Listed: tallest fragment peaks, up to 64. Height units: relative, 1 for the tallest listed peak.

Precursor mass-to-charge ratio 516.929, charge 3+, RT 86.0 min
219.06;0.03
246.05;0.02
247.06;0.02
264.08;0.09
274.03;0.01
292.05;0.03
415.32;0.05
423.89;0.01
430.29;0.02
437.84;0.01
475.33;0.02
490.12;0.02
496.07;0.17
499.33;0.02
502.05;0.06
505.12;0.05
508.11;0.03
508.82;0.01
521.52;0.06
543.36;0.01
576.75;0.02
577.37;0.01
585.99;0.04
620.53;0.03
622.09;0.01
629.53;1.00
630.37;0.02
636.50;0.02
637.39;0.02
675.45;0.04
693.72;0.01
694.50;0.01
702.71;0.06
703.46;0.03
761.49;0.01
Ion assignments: y7++ 415.32, y9++ 521.52, y10++ 585.99, y11++ 629.53, y12++ 702.71, b2 292.05, b4 508.11, b4-H2O 490.12, a2 264.08
What it could be: {"[+57.0215]-SFSEPDASKLPWK": "more likely than not"}
Observed mass: 1547.765 Da

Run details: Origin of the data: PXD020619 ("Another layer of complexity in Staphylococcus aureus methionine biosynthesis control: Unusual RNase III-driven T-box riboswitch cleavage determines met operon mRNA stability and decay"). Sample: Staphylococcus aureus subsp. aureus str. Newman. Cleavage enzyme: trypsin. The method of fragmentation was CID. Expect fragment mass errors of up to 0.5 m/z.